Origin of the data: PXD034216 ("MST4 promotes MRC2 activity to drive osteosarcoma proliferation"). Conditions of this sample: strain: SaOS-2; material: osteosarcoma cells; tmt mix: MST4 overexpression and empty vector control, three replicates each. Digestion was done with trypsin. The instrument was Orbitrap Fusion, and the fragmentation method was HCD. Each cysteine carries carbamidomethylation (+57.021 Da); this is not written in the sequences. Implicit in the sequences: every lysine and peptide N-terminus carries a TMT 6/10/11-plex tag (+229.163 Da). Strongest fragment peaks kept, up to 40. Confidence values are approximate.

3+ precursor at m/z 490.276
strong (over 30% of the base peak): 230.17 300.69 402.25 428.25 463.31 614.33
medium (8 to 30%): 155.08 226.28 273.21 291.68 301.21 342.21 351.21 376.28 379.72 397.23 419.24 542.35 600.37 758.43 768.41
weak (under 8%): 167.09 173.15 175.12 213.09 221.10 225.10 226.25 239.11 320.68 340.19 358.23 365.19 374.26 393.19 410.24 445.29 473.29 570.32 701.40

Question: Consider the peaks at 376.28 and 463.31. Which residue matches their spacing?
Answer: That is a gap of 87.03, so it matches serine (S) (residue mass 87.03).

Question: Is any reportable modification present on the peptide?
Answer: The answer is no.

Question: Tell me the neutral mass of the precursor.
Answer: By the relation M = (m/z − 1.00728) × 3, M is 1467.806 Da.

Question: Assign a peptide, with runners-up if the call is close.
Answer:
1. ATPDPGTHSK (0.99)

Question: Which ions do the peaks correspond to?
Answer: PG internal at 155.08 | PD internal at 213.09 | TH-H2O internal at 221.10 | HS internal at 225.10 | tag ion at 230.17 | TH internal at 239.11 | a1 at 273.21 | y3-H2O++ at 291.68 | y3++ at 300.69 | b1 at 301.21 | y4-H2O++ at 342.21 | y4++ at 351.21 | a2 at 374.26 | y1 at 376.28 | y5++ at 379.72 | PGTH internal at 393.19 | b2 at 402.25 | y6-H2O++ at 419.24 | y6++ at 428.25 | y2-H2O at 445.29 | y2 at 463.31 | y3 at 600.37 | b4 at 614.33 | y5 at 758.43 | b6 at 768.41

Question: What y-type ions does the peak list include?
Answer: y1, y2, y3, y4, y5 and y6.

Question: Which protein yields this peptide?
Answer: G patch domain-containing protein 1 (GPATCH1, Q9BRR8), residues 401 to 410.

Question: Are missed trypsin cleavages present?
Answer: No missed cleavages.